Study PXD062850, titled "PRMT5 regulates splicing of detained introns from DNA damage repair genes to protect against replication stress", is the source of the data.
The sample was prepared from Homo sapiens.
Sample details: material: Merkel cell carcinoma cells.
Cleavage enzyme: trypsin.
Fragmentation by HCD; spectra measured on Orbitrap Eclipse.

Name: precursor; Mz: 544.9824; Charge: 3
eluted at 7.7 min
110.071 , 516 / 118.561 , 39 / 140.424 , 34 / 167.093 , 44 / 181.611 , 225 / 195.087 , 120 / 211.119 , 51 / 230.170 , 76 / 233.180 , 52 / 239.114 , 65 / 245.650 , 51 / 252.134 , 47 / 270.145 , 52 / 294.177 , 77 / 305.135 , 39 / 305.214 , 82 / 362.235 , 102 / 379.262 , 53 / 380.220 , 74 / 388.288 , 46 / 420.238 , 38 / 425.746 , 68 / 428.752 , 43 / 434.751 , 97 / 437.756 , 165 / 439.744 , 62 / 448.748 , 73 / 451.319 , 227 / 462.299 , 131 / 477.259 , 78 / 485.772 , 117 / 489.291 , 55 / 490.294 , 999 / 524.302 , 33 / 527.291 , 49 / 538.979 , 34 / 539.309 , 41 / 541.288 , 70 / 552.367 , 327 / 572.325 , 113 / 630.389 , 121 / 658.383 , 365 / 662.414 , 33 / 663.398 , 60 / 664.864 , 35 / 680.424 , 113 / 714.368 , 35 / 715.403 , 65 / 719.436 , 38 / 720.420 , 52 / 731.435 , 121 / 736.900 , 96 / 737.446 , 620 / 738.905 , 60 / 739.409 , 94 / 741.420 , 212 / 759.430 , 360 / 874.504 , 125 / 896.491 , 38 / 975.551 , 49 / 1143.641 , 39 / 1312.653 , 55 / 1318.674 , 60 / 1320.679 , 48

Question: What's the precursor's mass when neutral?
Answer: 1631.925 Da = 3 × (m/z − 1.00728).

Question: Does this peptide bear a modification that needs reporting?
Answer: Yes: a TMTpro tag on the N-terminus and a TMTpro tag on K10.

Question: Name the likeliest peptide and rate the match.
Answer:
1) (+304.21)-GQPATHGQTK(+304.21) [near certain]

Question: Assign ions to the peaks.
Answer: 490.29 = b2, 737.45 = y4, 110.07 = imm H, 658.38 = b4, 759.43 = b5, 552.37 = y2, 451.32 = y1, 741.42 = b5-H2O, 437.76 = y5++, 462.30 = a2, 874.50 = y5, 630.39 = a4, 731.44 = a5, 195.09 = int(HG), 572.33 = y8++, 680.42 = y3, 362.24 = b1, 305.21 = intact tag, 477.26 = b7++, 448.75 = b6++, 541.29 = b8++, 239.11 = int(TH), 439.74 = b6-H2O++, 663.40 = y3-NH3, 270.15 = int(PAT), 720.42 = y4-NH3, 211.12 = int(TH-CO), 975.55 = y6, 252.13 = int(PAT-H2O), 167.09 = int(HG-CO), 428.75 = y5-H2O++, 539.31 = parent-NH3+++, 1143.64 = y8, 896.49 = b6, 719.44 = y4-H2O, 538.98 = parent-H2O+++, 662.41 = y3-H2O

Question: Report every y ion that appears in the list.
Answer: y1, y2, y3, y4, y5, y6 and y8.

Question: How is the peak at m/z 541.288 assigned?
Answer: The peak at m/z 541.288 belongs to b8++, i.e. the first 8 residues (GQPATHGQ), charge 2+.